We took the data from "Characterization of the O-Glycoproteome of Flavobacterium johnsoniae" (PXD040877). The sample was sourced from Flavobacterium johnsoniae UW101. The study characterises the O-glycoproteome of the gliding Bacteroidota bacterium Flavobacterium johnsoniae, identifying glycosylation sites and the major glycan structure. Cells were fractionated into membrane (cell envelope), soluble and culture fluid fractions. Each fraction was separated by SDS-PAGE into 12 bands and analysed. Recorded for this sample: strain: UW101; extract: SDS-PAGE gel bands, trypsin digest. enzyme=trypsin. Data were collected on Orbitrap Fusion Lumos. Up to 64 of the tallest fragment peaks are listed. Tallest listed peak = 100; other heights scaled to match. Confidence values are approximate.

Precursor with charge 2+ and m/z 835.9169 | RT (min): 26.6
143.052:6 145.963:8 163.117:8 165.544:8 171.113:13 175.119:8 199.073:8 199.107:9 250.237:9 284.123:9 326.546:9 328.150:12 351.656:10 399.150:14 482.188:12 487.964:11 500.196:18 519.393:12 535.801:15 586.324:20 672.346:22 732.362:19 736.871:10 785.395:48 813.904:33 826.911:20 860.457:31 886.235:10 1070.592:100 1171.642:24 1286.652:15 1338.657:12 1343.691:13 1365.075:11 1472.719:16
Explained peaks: 175.119 -> y1; 732.362 -> y7; 860.457 -> y8; 1070.592 -> y10; 535.801 -> y10++; 1171.642 -> y11; 586.324 -> y11++; 1343.691 -> y13; 672.346 -> y13++; 1472.719 -> y14; 736.871 -> y14++; 785.395 -> y15++; 199.107 -> b2; 328.150 -> b3; 500.196 -> b5; 482.188 -> b5-H2O; 171.113 -> a2; 826.911 -> parent-H2O++; 284.123 -> internal PEG; 399.150 -> internal PEGD
Shortlist:
#1 TPEGDTPIKNLSGGER - 99%
Monoisotopic mass: 1669.8271 Da
Error: -4.7 ppm
Share of listed intensity explained: 72%
Bond coverage: 8 of 15
Taxon: Flavobacterium johnsoniae
Measured neutral mass: 1669.819 Da